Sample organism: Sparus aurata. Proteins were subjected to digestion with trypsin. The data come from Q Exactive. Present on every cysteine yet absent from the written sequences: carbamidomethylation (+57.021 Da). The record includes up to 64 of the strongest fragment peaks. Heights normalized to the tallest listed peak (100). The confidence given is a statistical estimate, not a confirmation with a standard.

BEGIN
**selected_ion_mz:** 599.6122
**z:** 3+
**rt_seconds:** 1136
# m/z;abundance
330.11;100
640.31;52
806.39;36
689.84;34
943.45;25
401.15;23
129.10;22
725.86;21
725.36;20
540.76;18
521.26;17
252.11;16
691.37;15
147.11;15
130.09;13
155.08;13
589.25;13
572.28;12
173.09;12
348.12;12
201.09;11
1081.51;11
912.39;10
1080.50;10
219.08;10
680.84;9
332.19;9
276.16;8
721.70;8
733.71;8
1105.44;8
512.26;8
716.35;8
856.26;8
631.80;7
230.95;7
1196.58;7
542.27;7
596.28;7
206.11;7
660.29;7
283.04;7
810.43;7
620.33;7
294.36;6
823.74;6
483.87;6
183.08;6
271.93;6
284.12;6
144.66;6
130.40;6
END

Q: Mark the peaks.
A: 147.11 y1 | 276.16 y2 | 521.26 y5 | 620.33 y6 | 691.37 y7 | 806.39 y8 | 943.45 y9 | 1080.50 y10 | 540.76 y10^2 | 640.31 y12^2 | 689.84 y13^2 | 725.36 y14^2 | 201.09 b2 | 348.12 b3 | 129.10 y1-18 | 130.09 y1-17 | 631.80 y12-17^2 | 680.84 y13-18^2 | 716.35 y14-18^2 | 183.08 b2-18 | 284.12 b3-64 | 330.11 b3-18 | 401.15 b4-18 | 173.09 a2 | 219.08 int. AM[Oxidation] | 725.86 y14^2 M+1 | 1081.51 y10 M+1

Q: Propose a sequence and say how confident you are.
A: EAM[Oxidation]AVAQHHDAVSGTEK, 99%

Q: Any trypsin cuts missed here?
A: No, none.